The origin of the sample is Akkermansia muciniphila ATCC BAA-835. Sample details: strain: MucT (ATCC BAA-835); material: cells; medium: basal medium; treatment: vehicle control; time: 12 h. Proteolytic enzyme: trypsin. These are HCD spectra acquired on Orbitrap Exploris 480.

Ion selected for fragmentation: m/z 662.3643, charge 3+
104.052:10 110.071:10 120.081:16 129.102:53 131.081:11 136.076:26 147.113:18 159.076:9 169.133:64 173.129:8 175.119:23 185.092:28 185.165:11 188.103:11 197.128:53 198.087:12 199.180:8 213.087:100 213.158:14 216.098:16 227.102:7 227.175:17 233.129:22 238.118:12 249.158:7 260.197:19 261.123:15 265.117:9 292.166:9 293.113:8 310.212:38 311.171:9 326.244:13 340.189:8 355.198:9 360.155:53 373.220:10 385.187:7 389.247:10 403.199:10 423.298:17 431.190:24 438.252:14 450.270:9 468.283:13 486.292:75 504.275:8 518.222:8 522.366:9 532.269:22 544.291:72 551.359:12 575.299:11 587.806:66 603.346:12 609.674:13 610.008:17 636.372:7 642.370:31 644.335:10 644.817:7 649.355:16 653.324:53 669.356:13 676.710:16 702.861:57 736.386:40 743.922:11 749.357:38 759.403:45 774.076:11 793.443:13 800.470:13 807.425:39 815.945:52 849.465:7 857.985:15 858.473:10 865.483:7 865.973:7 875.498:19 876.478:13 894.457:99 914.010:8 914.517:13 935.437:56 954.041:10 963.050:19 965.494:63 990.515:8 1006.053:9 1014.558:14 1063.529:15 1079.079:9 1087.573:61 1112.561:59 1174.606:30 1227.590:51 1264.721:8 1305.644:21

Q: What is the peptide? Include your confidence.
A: GTPVLLVMSPDGSKVDTLR
Est. probability: 99%

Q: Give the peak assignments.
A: 104.052: M immonium; 131.081: a2; 159.076: b2; 175.119: y1; 238.118: b3-H2O; 310.212: int PVL; 326.244: int VLL; 355.198: b4; 389.247: y3; 423.298: int PVLL; 438.252: y8^2; 450.270: b5-H2O; 468.283: b5; 504.275: y4; 522.366: int PVLLV; 544.291: y10^2; 587.806: y11^2; 603.346: y5; 609.674: y17^3; 610.008: y17^3 isotope; 644.817: y12-NH3^2; 653.324: y12^2; 702.861: y13^2; 759.403: y14^2; 800.470: y7-H2O; 807.425: y15-NH3^2; 815.945: y15^2; 858.473: y8-NH3; 865.483: y16^2; 875.498: y8; 914.010: y17^2; 914.517: y17^2 isotope; 990.515: y9; 1087.573: y10; 1174.606: y11; 1305.644: y12